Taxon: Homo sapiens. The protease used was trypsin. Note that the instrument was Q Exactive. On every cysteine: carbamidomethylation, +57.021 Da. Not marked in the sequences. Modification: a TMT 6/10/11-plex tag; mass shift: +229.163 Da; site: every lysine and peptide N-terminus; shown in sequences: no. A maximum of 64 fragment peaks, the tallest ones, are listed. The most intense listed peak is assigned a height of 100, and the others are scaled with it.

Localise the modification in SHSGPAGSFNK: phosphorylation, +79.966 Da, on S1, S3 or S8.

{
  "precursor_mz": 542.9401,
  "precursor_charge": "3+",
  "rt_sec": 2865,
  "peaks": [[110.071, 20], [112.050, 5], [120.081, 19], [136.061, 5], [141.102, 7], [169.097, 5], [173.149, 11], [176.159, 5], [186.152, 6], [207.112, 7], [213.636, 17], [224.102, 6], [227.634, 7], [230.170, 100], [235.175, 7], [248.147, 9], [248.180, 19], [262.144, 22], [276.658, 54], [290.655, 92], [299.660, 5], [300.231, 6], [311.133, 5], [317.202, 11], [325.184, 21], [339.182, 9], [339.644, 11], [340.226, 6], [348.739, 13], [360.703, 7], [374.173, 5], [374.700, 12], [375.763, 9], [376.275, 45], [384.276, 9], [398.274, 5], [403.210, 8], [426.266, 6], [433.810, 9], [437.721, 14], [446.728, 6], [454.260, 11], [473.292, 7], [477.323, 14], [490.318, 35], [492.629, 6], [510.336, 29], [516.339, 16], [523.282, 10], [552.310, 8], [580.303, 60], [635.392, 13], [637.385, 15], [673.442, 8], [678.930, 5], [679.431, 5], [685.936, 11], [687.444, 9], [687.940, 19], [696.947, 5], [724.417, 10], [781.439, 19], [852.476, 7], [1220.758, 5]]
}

The site is S3, that is, SHS(+79.97)GPAGSFNK. A modification at S3 accounts for b2++ at 227.634, b1+ at 317.202 and b2+ at 454.260, whereas one at S1 does not. Evidence: b4++ at 339.644, y4+ at 724.417 and y5+ at 781.439. Fits S3. Does not fit S8.

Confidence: near certain, 99%
Interpreted peaks: 110.071 imm. H, 120.081 imm. F, 141.102 int(PA-CO), 169.097 int(PA), 227.634 b2++, 230.170 tag ion, 262.144 b3-H3PO4++, 290.655 b4-H3PO4++, 311.133 b3++, 317.202 b1+, 339.182 b5-H3PO4++, 339.644 b4++, 374.700 b6-H3PO4++, 376.275 y1+, 403.210 b7-H3PO4++, 426.266 a2+, 446.728 b8-H3PO4++, 454.260 b2+, 473.292 y2-NH3+, 490.318 y2+, 523.282 b3-H3PO4+, 580.303 b4-H3PO4+, 637.385 y3+, 724.417 y4+, 781.439 y5+, 852.476 y6+